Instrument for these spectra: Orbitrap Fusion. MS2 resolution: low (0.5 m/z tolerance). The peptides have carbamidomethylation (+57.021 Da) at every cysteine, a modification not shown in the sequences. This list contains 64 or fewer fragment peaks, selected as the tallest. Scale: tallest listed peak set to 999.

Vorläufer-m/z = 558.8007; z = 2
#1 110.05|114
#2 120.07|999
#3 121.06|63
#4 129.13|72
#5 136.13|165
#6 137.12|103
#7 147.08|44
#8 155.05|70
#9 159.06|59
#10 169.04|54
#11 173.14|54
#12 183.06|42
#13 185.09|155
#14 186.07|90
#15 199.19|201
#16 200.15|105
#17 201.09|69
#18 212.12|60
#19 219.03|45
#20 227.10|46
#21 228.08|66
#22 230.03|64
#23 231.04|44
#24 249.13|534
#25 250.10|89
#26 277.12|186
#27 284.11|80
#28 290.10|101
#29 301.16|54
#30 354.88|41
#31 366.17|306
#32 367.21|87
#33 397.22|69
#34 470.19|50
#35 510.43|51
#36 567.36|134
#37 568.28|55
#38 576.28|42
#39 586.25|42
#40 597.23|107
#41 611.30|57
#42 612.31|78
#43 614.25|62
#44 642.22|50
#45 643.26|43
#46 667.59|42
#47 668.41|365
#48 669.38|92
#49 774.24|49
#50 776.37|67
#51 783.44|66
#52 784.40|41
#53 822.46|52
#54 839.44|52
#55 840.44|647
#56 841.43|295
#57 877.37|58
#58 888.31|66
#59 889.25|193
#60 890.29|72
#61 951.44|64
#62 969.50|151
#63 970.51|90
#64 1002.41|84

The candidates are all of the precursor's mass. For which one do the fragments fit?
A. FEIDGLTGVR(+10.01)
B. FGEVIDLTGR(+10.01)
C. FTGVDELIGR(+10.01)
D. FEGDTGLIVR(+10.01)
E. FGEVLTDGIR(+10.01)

Candidate D, FEGDTGLIVR(+10.01).

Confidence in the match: 99%
Identified fragments: 185.09 -> y1, 249.13 -> a2, 277.12 -> b2, 284.11 -> y2, 397.22 -> y3, 510.43 -> y4, 567.36 -> y5, 568.28 -> y5 13C, 668.41 -> y6, 669.38 -> y6 13C, 783.44 -> y7, 784.40 -> y7 13C, 822.46 -> y8-H2O, 840.44 -> y8, 841.43 -> y8 13C, 951.44 -> y9-H2O, 969.50 -> y9, 970.51 -> y9 13C